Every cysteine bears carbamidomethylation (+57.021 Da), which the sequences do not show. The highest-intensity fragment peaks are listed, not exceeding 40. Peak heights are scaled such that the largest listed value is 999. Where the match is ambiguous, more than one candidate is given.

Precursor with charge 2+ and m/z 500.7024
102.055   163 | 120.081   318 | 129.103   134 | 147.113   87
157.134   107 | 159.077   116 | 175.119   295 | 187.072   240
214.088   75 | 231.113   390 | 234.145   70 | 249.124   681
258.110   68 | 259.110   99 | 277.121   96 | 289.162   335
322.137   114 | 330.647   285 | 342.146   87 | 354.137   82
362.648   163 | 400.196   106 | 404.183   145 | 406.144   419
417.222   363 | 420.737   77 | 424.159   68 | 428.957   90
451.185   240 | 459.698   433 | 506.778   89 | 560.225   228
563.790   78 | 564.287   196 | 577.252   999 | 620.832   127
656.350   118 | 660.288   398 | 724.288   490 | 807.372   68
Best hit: EFM[+15.9949]CQNR [confident, 99%]
PTMs: oxidation on M3; Error: +0.0 ppm; Source protein: Prolow-density lipoprotein receptor-related protein 1 (LRP1, Q07954); Residues: 2822-2828; Stretches of unproven order: E1-F2
Assigned peaks: y(4) 577.252 | a(2) 249.124 | y(5) 724.288 | b(3)-H2O 406.144 | y(5)-CH4SO 660.288 | y(3) 417.222 | y(2) 289.162 | F immonium 120.081 | y(1) 175.119 | y(5)-CH4SO²⁺ 330.647 | y(4)-NH3 560.225 | y(5)²⁺ 362.648 | a(1) 102.055 | y(3)-NH3 400.196 | b(2)-H2O 259.110 | b(2) 277.121 | y(5)-NH3²⁺ 354.137 | b(3) 424.159

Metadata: The sample was obtained from Homo sapiens. The digest was prepared with trypsin. The technique used to fragment the peptides was HCD.